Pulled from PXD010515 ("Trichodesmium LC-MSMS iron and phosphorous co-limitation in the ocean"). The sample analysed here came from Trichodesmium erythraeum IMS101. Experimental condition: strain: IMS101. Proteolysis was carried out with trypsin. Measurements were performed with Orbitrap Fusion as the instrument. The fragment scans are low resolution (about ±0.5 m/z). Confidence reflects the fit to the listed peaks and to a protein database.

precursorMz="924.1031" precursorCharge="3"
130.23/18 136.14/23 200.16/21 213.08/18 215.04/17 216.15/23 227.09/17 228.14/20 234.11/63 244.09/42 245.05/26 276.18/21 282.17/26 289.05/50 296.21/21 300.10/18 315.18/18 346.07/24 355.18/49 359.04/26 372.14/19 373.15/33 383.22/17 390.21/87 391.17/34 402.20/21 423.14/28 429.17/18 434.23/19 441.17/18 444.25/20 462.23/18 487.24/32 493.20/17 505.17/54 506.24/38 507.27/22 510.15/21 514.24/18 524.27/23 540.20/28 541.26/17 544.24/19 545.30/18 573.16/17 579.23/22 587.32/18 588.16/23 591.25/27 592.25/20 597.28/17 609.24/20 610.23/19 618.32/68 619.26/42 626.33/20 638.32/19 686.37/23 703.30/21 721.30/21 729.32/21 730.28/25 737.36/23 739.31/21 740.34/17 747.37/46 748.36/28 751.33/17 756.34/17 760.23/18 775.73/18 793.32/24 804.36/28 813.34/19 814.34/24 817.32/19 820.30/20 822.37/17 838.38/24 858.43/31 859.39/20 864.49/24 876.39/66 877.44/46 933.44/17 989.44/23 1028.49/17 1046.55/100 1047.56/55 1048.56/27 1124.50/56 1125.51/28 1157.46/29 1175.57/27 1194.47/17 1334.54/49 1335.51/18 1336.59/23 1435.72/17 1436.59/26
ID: VSQFM[Oxidation]QTLQDEIC[Carbamidomethyl]QGLEELDGVSK - 99%
Modifications: oxidation on M5 and carbamidomethylation on C13 | Formula: C116H188N30O44S2 | Intensity explained: 43% | Cleavages seen: 16 of 23 | Source protein: Oxygen-dependent coproporphyrinogen-III oxidase (hemF, Q116P7) | Position in protein: 23-46 | Precursor neutral mass: 2769.287 Da | Residues the ladder does not order: S2-Q3, L8-D10, E11-I12, C13-Q14, G21-V22, S23-K24
Peak labels:
216.15: y2-H2O
234.11: y2
315.18: b3
373.15: y4-NH3
390.21: y4
434.23: a4
462.23: b4
487.24: y5-H2O
505.17: y5
591.25: b5-H2O
609.24: b5
618.32: y6
729.32: y7-H2O
737.36: b6
747.37: y7
748.36: y7 13C
820.30: b7-H2O
838.38: b7
858.43: y8-H2O
876.39: y8
877.44: y8 13C
933.44: b8-H2O
989.44: y9
1028.49: y10-H2O
1046.55: y10
1047.56: y10 13C
1124.50: b19-H2O++
1194.47: b10
1334.54: y12
1335.51: y12 13C
1336.59: y23++
1436.59: b12